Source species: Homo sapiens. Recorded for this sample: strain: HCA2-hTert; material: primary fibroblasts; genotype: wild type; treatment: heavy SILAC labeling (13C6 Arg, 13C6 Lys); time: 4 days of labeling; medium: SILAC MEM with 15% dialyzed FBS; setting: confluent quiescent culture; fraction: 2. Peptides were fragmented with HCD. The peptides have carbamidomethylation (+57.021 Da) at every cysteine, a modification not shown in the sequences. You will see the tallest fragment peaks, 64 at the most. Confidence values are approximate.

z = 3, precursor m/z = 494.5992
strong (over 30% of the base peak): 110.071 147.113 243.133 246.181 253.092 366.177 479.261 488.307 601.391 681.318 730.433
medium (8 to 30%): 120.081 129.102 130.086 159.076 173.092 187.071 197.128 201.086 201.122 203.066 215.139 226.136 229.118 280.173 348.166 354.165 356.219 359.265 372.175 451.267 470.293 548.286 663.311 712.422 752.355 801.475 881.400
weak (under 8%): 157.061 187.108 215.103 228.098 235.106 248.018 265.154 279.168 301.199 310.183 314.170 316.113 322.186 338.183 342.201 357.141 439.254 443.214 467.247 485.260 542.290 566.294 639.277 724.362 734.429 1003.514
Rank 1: HDIISDAEIEIVK, probability 99%
Chemical formula: C65H108N16O23 | Mass error: -1.0 ppm | From protein: Prolyl 4-hydroxylase subunit alpha-1 (P4HA1, P13674) | Protein's organism: Homo sapiens | Order taken from the database: H1-D2
Annotated peaks: 110.071 = imm. H, 129.102 = y1-H2O, 130.086 = y1-NH3, 147.113 = y1, 159.076 = internal DA-CO, 173.092 = internal AE-CO, 187.071 = internal DA, 201.086 = internal AE, 201.122 = internal IS, 203.066 = internal SD, 215.139 = internal EI-CO, 229.118 = internal DI, 243.133 = internal EI, 246.181 = y2, 253.092 = b2, 301.199 = y5++, 314.170 = internal AEI, 316.113 = internal DAE, 338.183 = a3, 342.201 = internal DII, 348.166 = b3-H2O, 354.165 = internal EIE-H2O, 356.219 = internal IEI, 359.265 = y3, 366.177 = b3, 372.175 = internal EIE, 443.214 = internal AEIE, 451.267 = a4, 470.293 = y4-H2O, 479.261 = b4, 485.260 = internal EIEI, 488.307 = y4, 548.286 = b5-H2O, 566.294 = b5, 601.391 = y5, 663.311 = b6-H2O, 681.318 = b6, 712.422 = y6-H2O, 724.362 = a7, 730.433 = y6, 752.355 = b7, 801.475 = y7, 881.400 = b8